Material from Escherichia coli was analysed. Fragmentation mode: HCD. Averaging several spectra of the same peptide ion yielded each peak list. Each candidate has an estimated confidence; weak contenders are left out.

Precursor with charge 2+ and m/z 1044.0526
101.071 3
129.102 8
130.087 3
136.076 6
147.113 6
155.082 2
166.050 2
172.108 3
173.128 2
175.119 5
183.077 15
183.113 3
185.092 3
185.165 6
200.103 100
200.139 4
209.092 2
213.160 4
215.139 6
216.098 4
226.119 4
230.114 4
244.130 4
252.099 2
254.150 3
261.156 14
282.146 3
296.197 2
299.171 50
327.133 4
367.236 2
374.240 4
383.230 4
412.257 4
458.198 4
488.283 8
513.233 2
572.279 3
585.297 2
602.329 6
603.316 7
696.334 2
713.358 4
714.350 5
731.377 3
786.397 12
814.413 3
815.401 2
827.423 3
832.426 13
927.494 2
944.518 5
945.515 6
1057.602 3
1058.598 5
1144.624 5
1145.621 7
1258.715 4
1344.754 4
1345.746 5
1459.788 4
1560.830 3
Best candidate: AQVIN(deam)TNSLSLITQN(deam)NINK 90%; alternatively AQVIN(deam)TNSLSLITQNN(deam)INK 5%
These differ only in where the modification sits.
Mods: deamidation on N5 and deamidation on N15
Formula: C88H151N25O33
Calculated monoisotopic mass: 2086.0906 Da
Marked peaks under the best match: imm Q (101.071), y_1-H2O (129.102), y_1-NH3 (130.087), y_1 (147.113), a_2 (172.108), b_2-NH3 (183.077), internal VI-CO (185.165), b_2 (200.103), internal VI (213.160), internal IT (215.139), internal TN (216.098), internal TQ (230.114), y_2-NH3 (244.130), y_2 (261.156), b_3-NH3 (282.146), b_3 (299.171), y_3 (374.240), b_4 (412.257), y_4 (488.283), y_5 (603.316), y_6-NH3 (714.350), y_6 (731.377), y_7-H2O (814.413), y_7-NH3 (815.401), y_7 (832.426), y_8-H2O (927.494), y_17++ (944.518), y_8 (945.515), y_9 (1058.598), y_10 (1145.621), y_11 (1258.715), y_12 (1345.746), y_13 (1459.788), y_14 (1560.830)